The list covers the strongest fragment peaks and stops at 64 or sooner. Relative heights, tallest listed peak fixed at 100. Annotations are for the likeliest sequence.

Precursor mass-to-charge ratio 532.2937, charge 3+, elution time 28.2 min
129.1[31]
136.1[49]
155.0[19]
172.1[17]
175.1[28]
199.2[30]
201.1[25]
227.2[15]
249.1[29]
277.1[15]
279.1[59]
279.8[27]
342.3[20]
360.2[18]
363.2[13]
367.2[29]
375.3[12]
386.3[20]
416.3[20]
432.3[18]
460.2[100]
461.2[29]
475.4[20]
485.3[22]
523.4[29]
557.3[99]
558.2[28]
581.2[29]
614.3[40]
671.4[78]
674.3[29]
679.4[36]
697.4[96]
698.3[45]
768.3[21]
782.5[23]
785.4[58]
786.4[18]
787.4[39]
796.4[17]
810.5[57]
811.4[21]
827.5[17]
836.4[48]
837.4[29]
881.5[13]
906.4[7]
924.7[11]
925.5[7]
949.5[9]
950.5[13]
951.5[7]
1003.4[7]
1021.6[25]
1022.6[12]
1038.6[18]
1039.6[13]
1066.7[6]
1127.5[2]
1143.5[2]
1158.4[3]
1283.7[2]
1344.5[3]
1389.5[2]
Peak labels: y1 (175.1); y3 (363.2); y4 (460.2); y5 (557.3); y5^2 (279.1); y6 (614.3); y7 (671.4); y8 (785.4); b2 (201.1); b7 (697.4); b8 (810.5); b9 (924.7); b11 (1038.6); y8-NH3 (768.3); y9-NH3 (881.5); b6-NH3 (581.2); b7-H2O (679.4); b9-H2O (906.4); b11-NH3 (1021.6); y4 iso1 (461.2); y5 iso1 (558.2); b7 iso1 (698.3); y8 iso1 (786.4); b8 iso1 (811.4); b9 iso1 (925.5); b11-NH3 iso1 (1022.6); b11 iso1 (1039.6)
Likeliest peptide: EALRGAVLNGGPPSTR (99%)
Chemical formula: C67H115N23O22; Theoretical neutral mass: 1593.8587 Da; Precursor mass error: +0.4 ppm; Cleavages seen: 9 of 15; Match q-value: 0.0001; From protein: E3 ubiquitin-protein ligase RNF220 (RNF220, Q5VTB9); Residues: 429-444; Neutral mass: 1593.859 Da; Order not shown by the fragments: E1-A2, L3-V7, S14-T15

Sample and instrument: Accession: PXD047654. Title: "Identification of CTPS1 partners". The biological material was derived from Homo sapiens. Sample conditions: strain: HEK293T; material: cells; extract: GFP-Trap immunoprecipitate, on-bead tryptic digest. The protease here was trypsin. Measured on Orbitrap Fusion (HCD). Fragment masses are of low resolution, good to about 0.5 m/z.